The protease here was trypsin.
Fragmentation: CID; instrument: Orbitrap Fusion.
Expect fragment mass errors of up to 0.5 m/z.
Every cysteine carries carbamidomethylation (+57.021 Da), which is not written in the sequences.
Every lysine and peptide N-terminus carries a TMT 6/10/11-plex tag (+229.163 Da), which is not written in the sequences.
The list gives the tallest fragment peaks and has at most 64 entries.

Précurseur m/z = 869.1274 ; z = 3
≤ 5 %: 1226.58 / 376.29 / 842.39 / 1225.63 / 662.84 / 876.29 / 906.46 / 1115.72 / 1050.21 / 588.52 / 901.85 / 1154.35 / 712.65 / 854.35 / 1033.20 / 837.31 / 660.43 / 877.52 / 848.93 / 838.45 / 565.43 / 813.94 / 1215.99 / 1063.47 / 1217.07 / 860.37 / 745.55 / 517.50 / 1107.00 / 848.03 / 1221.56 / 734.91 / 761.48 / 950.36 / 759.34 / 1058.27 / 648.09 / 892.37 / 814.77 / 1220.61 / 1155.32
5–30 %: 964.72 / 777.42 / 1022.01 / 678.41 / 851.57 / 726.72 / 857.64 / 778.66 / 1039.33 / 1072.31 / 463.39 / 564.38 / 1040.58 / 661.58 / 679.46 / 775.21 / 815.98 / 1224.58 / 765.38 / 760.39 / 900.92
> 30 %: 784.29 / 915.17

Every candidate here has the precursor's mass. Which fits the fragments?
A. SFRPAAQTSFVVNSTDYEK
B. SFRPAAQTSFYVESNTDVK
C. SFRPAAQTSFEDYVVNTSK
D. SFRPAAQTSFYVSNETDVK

Choose C, SFRPAAQTSFEDYVVNTSK. b and y ions matched to peaks: 5 for A, 9 for B, 18 for C and 6 for D.

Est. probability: 99%
Annotated peaks:
376.29  y(1)
463.39  y(2)
564.38  y(3)
565.43  y(3) 13C
588.52  b(9)(2+)
660.43  y(4)-18
678.41  y(4)
679.46  y(4) 13C
726.72  b(11)(2+)
777.42  y(5)
784.29  b(12)(2+)
915.17  b(14)(2+)
964.72  b(15)(2+)
1022.01  b(16)(2+)
1072.31  b(17)(2+)
1115.72  b(18)(2+)